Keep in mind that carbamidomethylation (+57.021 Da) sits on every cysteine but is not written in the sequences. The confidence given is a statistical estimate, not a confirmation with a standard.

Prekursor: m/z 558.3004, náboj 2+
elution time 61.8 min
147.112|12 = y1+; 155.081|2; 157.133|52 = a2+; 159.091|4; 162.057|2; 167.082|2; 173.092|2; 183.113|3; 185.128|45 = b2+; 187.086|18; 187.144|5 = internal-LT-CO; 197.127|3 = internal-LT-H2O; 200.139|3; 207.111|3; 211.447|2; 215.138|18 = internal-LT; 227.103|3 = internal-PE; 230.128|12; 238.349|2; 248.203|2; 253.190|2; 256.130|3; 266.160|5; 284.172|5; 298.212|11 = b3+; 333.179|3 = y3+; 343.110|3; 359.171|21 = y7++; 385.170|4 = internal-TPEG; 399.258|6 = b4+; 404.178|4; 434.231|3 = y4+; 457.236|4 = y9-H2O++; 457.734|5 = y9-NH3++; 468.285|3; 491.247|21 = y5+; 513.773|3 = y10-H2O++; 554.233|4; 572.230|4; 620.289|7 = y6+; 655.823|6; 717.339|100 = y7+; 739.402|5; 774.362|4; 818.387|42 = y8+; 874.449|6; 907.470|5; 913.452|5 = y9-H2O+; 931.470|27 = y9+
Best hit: ALLTPEGTGEK
Assignment confidence: confident
Modifications: none
Chemical formula: C48H82N12O18
Theoretical neutral mass: 1114.5870 Da
Mass error: -0.7 ppm
Explained intensity: 77%
Backbone bonds with an ion: 8 of 10
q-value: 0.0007
Organism: Bdellovibrio bacteriovorus
Neutral mass: 1114.586 Da
Order not fixed by the main ion series: A1-L2, G9-E10

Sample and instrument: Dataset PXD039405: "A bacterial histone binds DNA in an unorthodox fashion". Sample details: organism: Bdellovibrio bacteriovorus; material: cells; extract: whole cell extract; method: Q Exactive, HCD, 120 min gradient. Proteins were cut into peptides with trypsin. Fragmentation method: HCD.